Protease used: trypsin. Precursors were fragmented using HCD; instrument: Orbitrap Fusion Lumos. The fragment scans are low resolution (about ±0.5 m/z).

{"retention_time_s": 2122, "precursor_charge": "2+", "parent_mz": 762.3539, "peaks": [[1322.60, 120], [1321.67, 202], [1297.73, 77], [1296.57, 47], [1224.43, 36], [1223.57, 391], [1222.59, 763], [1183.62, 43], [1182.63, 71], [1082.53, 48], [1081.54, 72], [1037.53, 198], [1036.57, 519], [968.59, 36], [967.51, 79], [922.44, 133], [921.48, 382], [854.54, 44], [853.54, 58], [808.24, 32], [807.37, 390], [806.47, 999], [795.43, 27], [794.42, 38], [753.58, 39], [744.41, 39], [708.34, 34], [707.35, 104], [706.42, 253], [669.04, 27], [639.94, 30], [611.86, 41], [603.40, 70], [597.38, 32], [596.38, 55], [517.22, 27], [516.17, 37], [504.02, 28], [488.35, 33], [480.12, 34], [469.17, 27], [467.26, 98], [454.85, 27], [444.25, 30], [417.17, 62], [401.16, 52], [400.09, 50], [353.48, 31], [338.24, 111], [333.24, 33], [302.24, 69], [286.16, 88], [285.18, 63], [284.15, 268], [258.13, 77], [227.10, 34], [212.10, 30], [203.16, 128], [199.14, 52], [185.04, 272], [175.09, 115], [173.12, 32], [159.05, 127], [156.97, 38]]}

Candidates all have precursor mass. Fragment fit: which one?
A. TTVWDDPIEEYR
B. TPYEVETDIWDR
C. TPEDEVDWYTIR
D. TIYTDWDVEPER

Pick A, TTVWDDPIEEYR.

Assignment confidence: 99%
Peak assignments:
  159.05 W immonium
  175.09 y1 or a2
  185.04 b2-H2O
  203.16 b2
  284.15 b3-H2O
  302.24 b3
  338.24 y2
  467.26 y3
  488.35 b4
  596.38 y4
  603.40 b5
  611.86 y9 2+
  753.58 parent-H2O 2+
  806.47 y6
  807.37 y6 isotope
  921.48 y7
  922.44 y7 isotope
  1036.57 y8
  1037.53 y8 isotope
  1222.59 y9
  1223.57 y9 isotope
  1321.67 y10
  1322.60 y10 isotope